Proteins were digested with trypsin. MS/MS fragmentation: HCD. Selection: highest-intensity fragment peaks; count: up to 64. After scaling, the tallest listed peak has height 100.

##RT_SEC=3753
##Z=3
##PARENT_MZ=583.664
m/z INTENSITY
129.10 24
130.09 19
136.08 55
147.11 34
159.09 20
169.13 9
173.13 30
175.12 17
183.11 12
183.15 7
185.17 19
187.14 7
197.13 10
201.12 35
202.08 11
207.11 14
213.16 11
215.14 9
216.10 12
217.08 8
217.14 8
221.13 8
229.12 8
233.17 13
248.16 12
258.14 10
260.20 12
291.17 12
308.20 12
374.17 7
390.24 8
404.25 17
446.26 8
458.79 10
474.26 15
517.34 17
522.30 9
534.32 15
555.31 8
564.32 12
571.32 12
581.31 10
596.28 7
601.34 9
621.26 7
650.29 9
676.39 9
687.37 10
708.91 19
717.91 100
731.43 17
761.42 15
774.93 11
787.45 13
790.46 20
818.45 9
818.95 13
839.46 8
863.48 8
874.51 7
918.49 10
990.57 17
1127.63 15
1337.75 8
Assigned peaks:
717.91: y14^2
201.12: b2
147.11: y1
173.13: a2
129.10: y1-H2O
790.46: y8
708.91: y14-H2O^2
130.09: y1-NH3
990.57: y10
517.34: y5
404.25: y4
1127.63: y11
818.95: y16^2 iso1
260.20: y2
564.32: y11^2
183.11: b2-H2O
308.20: internal-PPI
774.93: y15^2
202.08: internal-SN
258.14: internal-LGS
818.45: y16^2
555.31: y11-H2O^2
1337.75: y13
ID: ISNPPIHTVAAMLGSLK, 0.99
Modifications: none
Formula: C78H133N21O22S
Explained intensity: 49%
Measured neutral mass: 1747.970 Da
Residues the ladder does not order: P5-I6, T8-V9, A10-M12, G14-S15